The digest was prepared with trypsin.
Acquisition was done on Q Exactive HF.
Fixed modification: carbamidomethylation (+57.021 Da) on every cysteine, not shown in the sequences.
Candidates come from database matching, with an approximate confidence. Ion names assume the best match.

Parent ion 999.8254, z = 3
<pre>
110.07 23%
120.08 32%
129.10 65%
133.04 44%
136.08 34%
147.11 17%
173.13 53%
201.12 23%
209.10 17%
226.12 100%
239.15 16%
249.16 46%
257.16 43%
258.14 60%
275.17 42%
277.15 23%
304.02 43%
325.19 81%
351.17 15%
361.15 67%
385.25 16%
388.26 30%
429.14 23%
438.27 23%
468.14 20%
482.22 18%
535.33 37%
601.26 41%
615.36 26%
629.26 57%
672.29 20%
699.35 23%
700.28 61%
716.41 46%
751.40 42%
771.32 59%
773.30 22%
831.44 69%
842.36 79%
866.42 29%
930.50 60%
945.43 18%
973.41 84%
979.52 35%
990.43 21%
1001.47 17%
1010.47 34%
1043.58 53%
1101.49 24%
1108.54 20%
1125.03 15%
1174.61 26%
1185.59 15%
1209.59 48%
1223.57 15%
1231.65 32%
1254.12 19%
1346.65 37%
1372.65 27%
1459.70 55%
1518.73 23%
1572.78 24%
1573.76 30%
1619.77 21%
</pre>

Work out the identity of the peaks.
{"110.07": "imm H", "120.08": "imm F", "129.10": "y1-H2O", "133.04": "imm C(cam)", "136.08": "imm Y", "147.11": "y1", "173.13": "a2", "201.12": "b2", "209.10": "int HA", "226.12": "int PQ", "257.16": "y2-H2O", "258.14": "y2-NH3", "275.17": "y2", "325.19": "int PQV", "361.15": "b3", "388.26": "y3", "429.14": "int CMH", "438.27": "int PQVL", "535.33": "y4", "601.26": "a5", "629.26": "b5", "672.29": "a6", "700.28": "b6", "751.40": "y6", "771.32": "b7", "842.36": "b8", "866.42": "y7", "973.41": "b9", "979.52": "y8", "1001.47": "b18-NH3++", "1101.49": "b10", "1108.54": "y9", "1209.59": "y10", "1223.57": "b22-NH3++", "1372.65": "y11", "1459.70": "y12", "1572.78": "y13"}

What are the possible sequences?
SICMHAAAMKPQVLSYTELDSEFIQK [99%]